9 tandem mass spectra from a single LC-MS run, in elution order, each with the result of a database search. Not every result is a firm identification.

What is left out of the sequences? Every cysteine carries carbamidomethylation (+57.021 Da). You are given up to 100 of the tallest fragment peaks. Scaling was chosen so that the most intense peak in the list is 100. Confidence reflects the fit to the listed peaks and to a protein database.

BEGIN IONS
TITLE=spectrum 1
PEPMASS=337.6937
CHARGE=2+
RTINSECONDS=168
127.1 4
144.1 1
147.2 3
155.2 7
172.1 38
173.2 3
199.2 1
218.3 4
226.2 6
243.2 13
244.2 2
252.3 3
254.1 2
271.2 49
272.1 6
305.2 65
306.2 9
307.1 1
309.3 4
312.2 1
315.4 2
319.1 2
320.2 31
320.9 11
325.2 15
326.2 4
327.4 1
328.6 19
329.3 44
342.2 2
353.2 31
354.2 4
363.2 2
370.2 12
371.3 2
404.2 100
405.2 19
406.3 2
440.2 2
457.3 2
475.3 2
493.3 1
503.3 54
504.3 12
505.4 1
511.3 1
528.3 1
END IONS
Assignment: GNVVSAK
Reliability: 99%
Elemental formula: C28H51N9O10
Theoretical neutral mass: 673.3759 Da
Mass error: -4.5 ppm
Matched intensity: 73%
Organism: Homo sapiens
Residues the ladder does not order: none
Identified fragments:
147.2 → y1
155.2 → b2-NH3
172.1 → b2
218.3 → y2
243.2 → a3
252.3 → y5++
271.2 → b3
305.2 → y3
309.3 → y6++
328.6 → precursor-H2O++
353.2 → b4-NH3
354.2 → b4-NH3 13C
370.2 → b4
371.3 → b4 13C
404.2 → y4
405.2 → y4 13C
503.3 → y5
504.3 → y5 13C

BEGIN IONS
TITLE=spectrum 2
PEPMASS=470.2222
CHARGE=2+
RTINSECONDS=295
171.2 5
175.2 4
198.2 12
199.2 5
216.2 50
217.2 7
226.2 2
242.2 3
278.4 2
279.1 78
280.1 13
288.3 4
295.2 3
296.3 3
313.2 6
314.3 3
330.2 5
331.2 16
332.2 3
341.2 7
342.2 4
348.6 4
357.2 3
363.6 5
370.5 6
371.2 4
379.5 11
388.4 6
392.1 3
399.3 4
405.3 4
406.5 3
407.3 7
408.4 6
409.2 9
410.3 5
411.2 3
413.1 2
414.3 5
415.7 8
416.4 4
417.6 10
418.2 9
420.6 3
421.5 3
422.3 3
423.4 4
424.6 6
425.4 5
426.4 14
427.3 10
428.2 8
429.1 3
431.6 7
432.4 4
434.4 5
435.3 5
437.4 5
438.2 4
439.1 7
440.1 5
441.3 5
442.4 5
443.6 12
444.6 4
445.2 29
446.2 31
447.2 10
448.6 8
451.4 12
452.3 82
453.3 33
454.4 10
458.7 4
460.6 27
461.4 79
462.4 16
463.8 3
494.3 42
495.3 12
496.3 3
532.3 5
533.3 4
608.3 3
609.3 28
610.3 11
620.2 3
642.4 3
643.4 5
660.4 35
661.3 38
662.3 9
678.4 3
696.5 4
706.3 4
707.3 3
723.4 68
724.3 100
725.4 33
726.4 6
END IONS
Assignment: SKN(+0.98)DSKPY
Reliability: 98%
Elemental formula: C40H62N10O16
Theoretical neutral mass: 938.4345 Da
Mass error: -5.0 ppm
Matched intensity: 45%
Residues the ladder does not order: S1-K2, P7-Y8
Identified fragments:
198.2 → b2-H2O
216.2 → b2
279.1 → y2
313.2 → b3-H2O
331.2 → b3
407.3 → y3
446.2 → b4
447.2 → b4 13C
461.4 → precursor-H2O++
494.3 → y4
495.3 → y4 13C
609.3 → y5
610.3 → y5 13C
661.3 → b6
662.3 → b6 13C
706.3 → y6-H2O
724.3 → y6
725.4 → y6 13C

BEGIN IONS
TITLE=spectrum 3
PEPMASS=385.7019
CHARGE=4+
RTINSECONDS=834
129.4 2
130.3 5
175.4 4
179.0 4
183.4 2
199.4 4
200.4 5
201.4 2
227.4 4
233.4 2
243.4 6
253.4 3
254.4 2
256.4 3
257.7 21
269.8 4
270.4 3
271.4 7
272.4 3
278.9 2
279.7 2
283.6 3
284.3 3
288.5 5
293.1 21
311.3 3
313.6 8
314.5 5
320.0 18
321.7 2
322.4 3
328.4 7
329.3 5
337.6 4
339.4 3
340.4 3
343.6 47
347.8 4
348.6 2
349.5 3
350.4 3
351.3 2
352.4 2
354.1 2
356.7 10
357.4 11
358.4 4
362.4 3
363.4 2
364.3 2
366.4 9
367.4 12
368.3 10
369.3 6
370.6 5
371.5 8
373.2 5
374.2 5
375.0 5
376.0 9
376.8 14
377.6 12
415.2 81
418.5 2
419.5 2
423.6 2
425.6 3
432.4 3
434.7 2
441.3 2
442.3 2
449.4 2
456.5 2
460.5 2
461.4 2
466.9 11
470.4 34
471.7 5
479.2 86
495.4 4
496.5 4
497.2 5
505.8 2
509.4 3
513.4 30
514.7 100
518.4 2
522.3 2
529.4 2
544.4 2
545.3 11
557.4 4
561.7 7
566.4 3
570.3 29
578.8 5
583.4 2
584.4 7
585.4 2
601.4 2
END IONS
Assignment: KAALEAQN(+0.98)ALHNMK
Reliability: 75%
Competing matches: KAALEAQNALHN(+0.98)MK 15%
Positional isomers that this scan does not fully resolve.
Organism: Homo sapiens
Identified fragments (first sequence):
293.1 → b6++
343.6 → y9+++
356.7 → b7++
366.4 → b4-H2O
367.4 → b4-NH3
415.2 → y7++
479.2 → y8++
513.4 → b5
514.7 → y9++
529.4 → y4
584.4 → b6
585.4 → b6 13C

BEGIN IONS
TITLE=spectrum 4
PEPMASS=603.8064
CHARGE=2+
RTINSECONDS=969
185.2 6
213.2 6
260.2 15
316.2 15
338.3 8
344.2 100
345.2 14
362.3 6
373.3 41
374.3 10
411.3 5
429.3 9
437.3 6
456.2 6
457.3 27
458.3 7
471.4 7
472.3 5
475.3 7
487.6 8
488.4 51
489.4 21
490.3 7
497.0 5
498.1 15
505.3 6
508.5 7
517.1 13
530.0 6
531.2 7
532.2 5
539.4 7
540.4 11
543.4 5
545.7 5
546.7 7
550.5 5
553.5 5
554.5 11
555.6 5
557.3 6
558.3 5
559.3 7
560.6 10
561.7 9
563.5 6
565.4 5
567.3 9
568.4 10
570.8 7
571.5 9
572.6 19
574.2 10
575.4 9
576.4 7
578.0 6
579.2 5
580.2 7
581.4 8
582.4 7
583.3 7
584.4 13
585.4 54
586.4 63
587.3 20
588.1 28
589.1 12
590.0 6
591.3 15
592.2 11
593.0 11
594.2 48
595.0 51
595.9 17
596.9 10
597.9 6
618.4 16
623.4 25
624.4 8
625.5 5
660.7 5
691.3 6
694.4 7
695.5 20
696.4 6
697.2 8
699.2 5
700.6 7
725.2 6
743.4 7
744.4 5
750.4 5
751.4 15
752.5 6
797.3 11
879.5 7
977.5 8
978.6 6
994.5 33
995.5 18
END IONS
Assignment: VIDQQN(+0.98)GLYR
Reliability: 99%
Elemental formula: C52H83N15O18
Theoretical neutral mass: 1205.6041 Da
Mass error: -4.8 ppm
Matched intensity: 20%
Organism: Homo sapiens
Residues the ladder does not order: G7-L8, Y9-R10
Identified fragments:
185.2 → a2
213.2 → b2
338.3 → y2
456.2 → b4
498.1 → y8++
508.5 → y4
554.5 → y9++
567.3 → b5-NH3
584.4 → b5
595.0 → precursor-H2O++
623.4 → y5
624.4 → y5 13C
751.4 → y6
752.5 → y6 13C
879.5 → y7
977.5 → y8-NH3
978.6 → y8-NH3 13C
994.5 → y8
995.5 → y8 13C

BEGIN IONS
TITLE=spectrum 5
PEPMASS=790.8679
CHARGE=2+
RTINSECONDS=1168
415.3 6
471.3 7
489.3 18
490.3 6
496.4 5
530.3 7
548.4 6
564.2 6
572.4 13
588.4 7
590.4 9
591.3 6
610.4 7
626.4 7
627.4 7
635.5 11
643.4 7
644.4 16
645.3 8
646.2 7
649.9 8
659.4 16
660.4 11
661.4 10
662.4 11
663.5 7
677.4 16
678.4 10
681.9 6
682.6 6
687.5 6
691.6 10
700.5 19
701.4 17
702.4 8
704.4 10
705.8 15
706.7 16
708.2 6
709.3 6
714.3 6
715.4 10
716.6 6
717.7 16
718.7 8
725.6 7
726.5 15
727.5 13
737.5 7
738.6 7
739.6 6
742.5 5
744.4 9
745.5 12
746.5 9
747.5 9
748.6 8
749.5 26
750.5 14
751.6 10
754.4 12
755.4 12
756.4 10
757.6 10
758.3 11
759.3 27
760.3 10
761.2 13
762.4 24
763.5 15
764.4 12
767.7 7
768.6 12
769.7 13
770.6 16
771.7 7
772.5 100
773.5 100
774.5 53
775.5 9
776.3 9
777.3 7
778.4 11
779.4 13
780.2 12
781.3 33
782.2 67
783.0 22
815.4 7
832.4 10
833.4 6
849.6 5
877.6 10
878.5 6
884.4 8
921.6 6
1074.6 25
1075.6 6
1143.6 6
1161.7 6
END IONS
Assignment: M(+15.99)EEANIQPNRVTY
Reliability: 30%
Competing matches: something else 70%
Identified fragments:
704.4 → b6
749.5 → y6
750.5 → y6 13C
782.2 → precursor-H2O++
815.4 → b7-NH3
832.4 → b7
833.4 → b7 13C
877.6 → y7
878.5 → y7 13C

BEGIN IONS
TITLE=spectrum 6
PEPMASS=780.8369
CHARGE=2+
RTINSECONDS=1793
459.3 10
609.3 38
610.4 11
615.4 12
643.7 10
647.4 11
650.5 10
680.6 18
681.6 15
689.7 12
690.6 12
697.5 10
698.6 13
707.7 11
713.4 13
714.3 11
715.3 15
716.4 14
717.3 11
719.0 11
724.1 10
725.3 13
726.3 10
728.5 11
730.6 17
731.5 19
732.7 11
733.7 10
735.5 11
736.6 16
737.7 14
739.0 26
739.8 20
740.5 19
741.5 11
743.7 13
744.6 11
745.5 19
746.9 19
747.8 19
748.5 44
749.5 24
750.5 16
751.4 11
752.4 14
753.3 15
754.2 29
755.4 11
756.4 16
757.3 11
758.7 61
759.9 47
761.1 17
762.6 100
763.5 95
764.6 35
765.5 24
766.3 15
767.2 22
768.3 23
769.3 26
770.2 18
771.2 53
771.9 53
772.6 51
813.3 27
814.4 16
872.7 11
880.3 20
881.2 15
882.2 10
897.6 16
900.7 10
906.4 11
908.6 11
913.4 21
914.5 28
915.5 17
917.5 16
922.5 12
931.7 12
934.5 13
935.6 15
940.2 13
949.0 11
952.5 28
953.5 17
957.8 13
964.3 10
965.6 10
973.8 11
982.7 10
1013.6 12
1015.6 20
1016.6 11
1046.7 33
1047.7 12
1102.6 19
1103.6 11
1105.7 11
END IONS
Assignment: ASNWSTTGFGQGQGY
Reliability: 35%
Competing matches: something else 65%
Identified fragments:
459.3 → b4
609.3 → y6
610.4 → y6 13C
647.4 → b6
748.5 → b7
749.5 → b7 13C
756.4 → y7
771.9 → precursor-H2O++
813.3 → y8
814.4 → y8 13C
914.5 → y9
915.5 → y9 13C
934.5 → b9-H2O
952.5 → b9
953.5 → b9 13C
1015.6 → y10
1016.6 → y10 13C
1102.6 → y11
1103.6 → y11 13C

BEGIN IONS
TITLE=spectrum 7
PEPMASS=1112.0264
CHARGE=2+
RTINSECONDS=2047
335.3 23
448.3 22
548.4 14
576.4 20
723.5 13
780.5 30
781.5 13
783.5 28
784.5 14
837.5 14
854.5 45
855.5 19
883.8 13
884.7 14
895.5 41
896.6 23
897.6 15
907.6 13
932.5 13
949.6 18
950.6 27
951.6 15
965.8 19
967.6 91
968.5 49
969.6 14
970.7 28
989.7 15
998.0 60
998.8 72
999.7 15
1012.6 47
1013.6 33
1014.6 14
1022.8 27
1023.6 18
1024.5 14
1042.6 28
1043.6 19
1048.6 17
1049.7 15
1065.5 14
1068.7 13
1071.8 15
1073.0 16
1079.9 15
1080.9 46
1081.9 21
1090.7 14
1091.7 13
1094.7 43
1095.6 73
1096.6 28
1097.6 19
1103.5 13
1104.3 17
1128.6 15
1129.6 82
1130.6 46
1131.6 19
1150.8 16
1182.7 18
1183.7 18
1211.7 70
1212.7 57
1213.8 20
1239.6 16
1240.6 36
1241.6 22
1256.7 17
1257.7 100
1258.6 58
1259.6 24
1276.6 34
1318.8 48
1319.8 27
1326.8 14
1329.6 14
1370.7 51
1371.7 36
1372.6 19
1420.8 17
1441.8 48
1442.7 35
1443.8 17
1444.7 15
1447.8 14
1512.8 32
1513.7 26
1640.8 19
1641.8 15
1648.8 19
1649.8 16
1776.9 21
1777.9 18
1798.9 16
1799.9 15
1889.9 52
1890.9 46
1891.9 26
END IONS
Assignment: DNPVSAQAAIQSM(+15.99)NGFQIGMK
Reliability: 99%
Elemental formula: C93H151N27O32S2
Theoretical neutral mass: 2222.0460 Da
Mass error: -3.5 ppm
Matched intensity: 24%
Organism: Homo sapiens
Residues the ladder does not order: D1-N2, P3-A8, G19-K21
Identified fragments:
335.3 → y3
448.3 → y4
576.4 → y5
723.5 → y6
780.5 → y7
781.5 → y7 13C
783.5 → b8
784.5 → b8 13C
837.5 → b9-NH3
854.5 → b9
855.5 → b9 13C
950.6 → b10-NH3
951.6 → b10-NH3 13C
967.6 → b10
968.5 → b10 13C
998.0 → y19++
1095.6 → b11
1096.6 → b11 13C
1128.6 → y10
1182.7 → b12
1239.6 → y11-NH3
1256.7 → y11
1329.6 → b13

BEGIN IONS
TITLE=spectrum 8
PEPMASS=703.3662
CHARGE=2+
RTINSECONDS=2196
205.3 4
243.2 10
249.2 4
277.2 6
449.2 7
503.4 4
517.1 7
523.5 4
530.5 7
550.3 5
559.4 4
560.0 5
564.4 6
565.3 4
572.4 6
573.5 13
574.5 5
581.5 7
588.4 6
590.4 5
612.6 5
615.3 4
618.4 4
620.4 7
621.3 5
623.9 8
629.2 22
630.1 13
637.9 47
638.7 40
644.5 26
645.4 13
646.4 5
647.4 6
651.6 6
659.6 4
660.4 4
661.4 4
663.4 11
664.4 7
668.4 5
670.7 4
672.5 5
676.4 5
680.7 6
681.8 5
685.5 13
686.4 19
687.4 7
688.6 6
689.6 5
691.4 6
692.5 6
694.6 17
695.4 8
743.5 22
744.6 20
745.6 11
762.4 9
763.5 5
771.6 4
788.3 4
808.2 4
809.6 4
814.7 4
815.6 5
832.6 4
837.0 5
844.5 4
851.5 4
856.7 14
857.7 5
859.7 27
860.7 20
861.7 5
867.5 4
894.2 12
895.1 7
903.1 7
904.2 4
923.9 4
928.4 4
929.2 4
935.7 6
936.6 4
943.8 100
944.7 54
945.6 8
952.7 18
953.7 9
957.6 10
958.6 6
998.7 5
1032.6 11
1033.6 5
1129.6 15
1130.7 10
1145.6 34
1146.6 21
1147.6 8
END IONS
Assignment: FEGDTLVNRIEL
Reliability: 99%
Elemental formula: C62H100N16O21
Theoretical neutral mass: 1404.7249 Da
Mass error: -5.0 ppm
Matched intensity: 33%
Organism: Aequorea victoria
Residues the ladder does not order: F1-E2, G3-D4
Identified fragments:
243.2 → y2-H2O
249.2 → a2
277.2 → b2
449.2 → b4
530.5 → y4
550.3 → b5
573.5 → b10++
637.9 → b11++
644.5 → y5
645.4 → y5 13C
663.4 → b6
694.6 → precursor-H2O++
743.5 → y6
762.4 → b7
763.5 → b7 13C
856.7 → y7
857.7 → y7 13C
957.6 → y8
958.6 → y8 13C
1032.6 → b9
1033.6 → b9 13C
1129.6 → y10
1130.7 → y10 13C
1145.6 → b10
1146.6 → b10 13C

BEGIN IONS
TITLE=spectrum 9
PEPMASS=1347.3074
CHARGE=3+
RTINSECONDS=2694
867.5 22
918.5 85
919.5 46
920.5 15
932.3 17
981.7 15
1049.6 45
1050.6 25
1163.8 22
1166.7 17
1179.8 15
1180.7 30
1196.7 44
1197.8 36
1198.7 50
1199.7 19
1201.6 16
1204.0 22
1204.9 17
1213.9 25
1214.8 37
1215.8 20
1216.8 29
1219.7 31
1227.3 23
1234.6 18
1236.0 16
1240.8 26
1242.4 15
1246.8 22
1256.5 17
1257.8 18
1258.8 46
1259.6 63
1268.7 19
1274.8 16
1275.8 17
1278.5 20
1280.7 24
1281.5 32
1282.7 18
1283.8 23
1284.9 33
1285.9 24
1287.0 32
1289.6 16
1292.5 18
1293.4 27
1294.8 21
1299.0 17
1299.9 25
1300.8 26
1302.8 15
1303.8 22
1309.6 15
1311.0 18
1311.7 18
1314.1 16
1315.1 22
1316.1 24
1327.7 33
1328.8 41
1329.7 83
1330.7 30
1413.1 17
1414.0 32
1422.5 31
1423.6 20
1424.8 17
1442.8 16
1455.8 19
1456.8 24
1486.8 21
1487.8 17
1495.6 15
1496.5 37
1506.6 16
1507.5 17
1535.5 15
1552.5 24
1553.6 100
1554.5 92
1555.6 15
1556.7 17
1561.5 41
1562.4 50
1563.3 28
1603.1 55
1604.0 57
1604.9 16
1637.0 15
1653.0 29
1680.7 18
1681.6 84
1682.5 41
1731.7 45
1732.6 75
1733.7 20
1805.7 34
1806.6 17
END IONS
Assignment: EGPEGANLFIYHLPQEFGDQDLLQMFMPFGN(+0.98)VVSAK
Reliability: 45%
Competing matches: EGPEGANLFIYHLPQEFGDQDLLQ(+0.98)MFMPFGNVVSAK 20%; EGPEGAN(+0.98)LFIYHLPQEFGDQDLLQMFMPFGNVVSAK 10%; EGPEGANLFIYHLPQ(+0.98)EFGDQDLLQMFMPFGNVVSAK 5%; something else 20%
Positional isomers that this scan does not fully resolve.
Identified fragments (first sequence):
1049.6 → y19++
1179.8 → b21++ or y11-H2O
1311.7 → b12-NH3 or y12-NH3
1328.8 → y12 or b12
1422.5 → b25++
1456.8 → y13
1561.5 → b27++
1637.0 → y28++

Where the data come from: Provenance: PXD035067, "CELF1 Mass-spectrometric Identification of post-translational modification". Sampled organism(s): Homo sapiens. Conditions of this sample: strain: MCF-10A; material: cells, GFP-CELF1 immunoprecipitate gel band; genotype: overexpression of GFP-tagged wild-type CELF1; extract: trypsin digest. Digestion was done with trypsin. Run on Orbitrap Fusion Lumos, fragmented with CID. Expect fragment mass errors of up to 0.5 m/z.